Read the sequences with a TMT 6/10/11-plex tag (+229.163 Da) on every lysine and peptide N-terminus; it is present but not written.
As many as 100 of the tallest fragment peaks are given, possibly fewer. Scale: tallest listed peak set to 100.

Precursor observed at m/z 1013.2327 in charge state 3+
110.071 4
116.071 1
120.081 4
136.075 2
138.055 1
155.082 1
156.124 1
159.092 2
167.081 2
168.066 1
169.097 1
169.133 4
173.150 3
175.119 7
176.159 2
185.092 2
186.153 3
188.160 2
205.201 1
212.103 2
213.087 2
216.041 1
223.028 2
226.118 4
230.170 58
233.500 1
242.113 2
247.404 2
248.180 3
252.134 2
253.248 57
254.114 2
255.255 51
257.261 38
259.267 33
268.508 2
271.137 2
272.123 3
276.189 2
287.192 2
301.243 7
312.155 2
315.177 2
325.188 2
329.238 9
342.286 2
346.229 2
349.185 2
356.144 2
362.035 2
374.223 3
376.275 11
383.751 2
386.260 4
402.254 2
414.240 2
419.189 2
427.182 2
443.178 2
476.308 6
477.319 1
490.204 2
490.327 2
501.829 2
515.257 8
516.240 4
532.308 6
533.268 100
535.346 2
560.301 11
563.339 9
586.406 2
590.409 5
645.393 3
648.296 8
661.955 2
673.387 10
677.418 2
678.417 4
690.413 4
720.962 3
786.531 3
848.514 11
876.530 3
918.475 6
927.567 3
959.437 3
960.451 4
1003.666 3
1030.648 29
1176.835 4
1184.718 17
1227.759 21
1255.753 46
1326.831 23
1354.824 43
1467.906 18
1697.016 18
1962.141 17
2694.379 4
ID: GSWIKPGAVIIDVGINPVDDPSSSR
Confidence: 99%
Molecular formula: C130[13C]8H223N33[15N]2O41 | Monoisotopic mass: 3036.6650 Da | Error: +3.7 ppm | Matched intensity: 54% | Backbone bonds with an ion: 15 of 24 | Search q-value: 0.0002 | Taxon: Pisum sativum | Measured neutral mass: 3036.676 Da | Order taken from the database: P6-G7, I11-D12, V13-N16, P17-D19, P21-S22
Peak assignments: 159.092 -> Imm-W, 175.119 -> y1, 226.118 -> internal PGA, 230.170 -> intact tag, 272.123 -> internal DVG, 287.192 -> b1, 312.155 -> internal PVD, 325.188 -> internal INP, 346.229 -> a2, 349.185 -> y3, 374.223 -> b2, 419.189 -> y4-NH3, 427.182 -> internal PVDD, 515.257 -> y5-H2O, 516.240 -> y5-NH3, 532.308 -> a3, 533.268 -> y5, 560.301 -> b3, 645.393 -> a4, 648.296 -> y6, 673.387 -> b4, 848.514 -> b12++, 918.475 -> y18-H2O++, 959.437 -> y9, 1030.648 -> b5, 1184.718 -> b7, 1227.759 -> a8, 1255.753 -> b8, 1326.831 -> a9, 1354.824 -> b9, 1467.906 -> b10

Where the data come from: The sample originates from Lathyrus oleraceus subsp. oleraceus. Enzyme: trypsin. Instrument | Q Exactive.